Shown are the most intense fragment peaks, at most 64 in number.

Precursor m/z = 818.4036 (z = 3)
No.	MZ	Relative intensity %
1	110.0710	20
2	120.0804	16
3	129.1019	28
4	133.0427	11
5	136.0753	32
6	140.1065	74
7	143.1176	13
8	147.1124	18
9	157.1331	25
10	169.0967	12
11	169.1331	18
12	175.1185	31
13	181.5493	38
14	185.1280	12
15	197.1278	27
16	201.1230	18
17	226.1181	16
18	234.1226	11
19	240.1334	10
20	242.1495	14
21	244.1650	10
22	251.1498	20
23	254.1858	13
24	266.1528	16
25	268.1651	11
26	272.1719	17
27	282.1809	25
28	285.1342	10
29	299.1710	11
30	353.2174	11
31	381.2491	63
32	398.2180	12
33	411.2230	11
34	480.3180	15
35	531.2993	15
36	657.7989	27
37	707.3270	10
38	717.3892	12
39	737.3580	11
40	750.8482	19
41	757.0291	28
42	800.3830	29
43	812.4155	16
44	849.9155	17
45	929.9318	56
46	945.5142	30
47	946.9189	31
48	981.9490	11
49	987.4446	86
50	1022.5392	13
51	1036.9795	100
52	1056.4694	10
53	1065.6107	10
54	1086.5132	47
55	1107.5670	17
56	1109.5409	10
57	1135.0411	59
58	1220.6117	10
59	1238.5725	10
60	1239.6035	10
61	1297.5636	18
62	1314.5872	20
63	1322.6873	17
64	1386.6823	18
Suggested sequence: K[+56.0262]PVVDC[+57.0215]VVSVPC[+57.0215]FYTDAERR (confidence 0.85)
Molecular formula: C107H169N29O33S2 | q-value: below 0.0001 | Source protein: Heat shock 70 kDa protein 4 (HSPA4, P34932) | Measured neutral mass: 2452.189 Da | Residues the ladder does not order: P11-D16, A17-R19
Marked peaks: 120.0804 = imm. F, 133.0427 = imm. C(cam), 136.0753 = imm. Y, 157.1331 = a1, 169.1331 = internal PV-CO, 175.1185 = y1, 197.1278 = internal PV, 254.1858 = a2, 266.1528 = y4^2, 282.1809 = b2, 381.2491 = b3, 411.2230 = internal PVVD, 480.3180 = b4, 531.2993 = y4, 657.7989 = y10^2, 707.3270 = y11^2, 737.3580 = b6-H2O, 750.8482 = y12^2, 757.0291 = y19^3, 800.3830 = y13^2, 849.9155 = y14^2, 929.9318 = y15^2, 987.4446 = y16^2, 1022.5392 = b9-H2O, 1036.9795 = y17^2, 1086.5132 = y18^2, 1135.0411 = y19^2, 1297.5636 = y10-NH3, 1314.5872 = y10

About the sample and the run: Organisms in this study: Escherichia coli and Homo sapiens. Enzymatic digestion was performed using trypsin. Instrument: Orbitrap Eclipse (fragmentation by HCD).